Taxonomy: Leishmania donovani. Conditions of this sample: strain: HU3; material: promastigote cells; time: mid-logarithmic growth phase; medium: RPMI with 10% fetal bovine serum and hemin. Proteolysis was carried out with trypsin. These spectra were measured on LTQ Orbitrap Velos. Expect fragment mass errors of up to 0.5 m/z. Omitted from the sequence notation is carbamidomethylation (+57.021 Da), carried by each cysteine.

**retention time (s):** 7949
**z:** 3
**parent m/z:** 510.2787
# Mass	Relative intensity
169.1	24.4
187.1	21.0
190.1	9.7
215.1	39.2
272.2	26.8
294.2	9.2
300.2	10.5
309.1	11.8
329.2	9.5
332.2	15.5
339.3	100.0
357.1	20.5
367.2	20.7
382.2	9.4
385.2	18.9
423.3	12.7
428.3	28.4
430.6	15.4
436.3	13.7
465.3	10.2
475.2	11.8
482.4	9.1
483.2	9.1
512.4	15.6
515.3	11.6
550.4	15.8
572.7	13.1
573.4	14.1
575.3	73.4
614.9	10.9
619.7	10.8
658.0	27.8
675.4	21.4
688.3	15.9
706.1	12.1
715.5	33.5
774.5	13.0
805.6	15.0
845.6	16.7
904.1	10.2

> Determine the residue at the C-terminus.
The residue is arginine (R).

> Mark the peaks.
y4 512.4 | y5 675.4 | y6 774.5 | y7 845.6 | y7 2+ 423.3 | y9 2+ 515.3 | y12 2+ 658.0 | y13 2+ 715.5 | b2 215.1 | b3 272.2 | b4 385.2 | b4-H2O 367.2 | a2 187.1

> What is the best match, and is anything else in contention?
VDGLDALAVYHTVR 0.99

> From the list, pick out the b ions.
b2, b3 and b4.

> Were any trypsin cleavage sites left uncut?
It has none.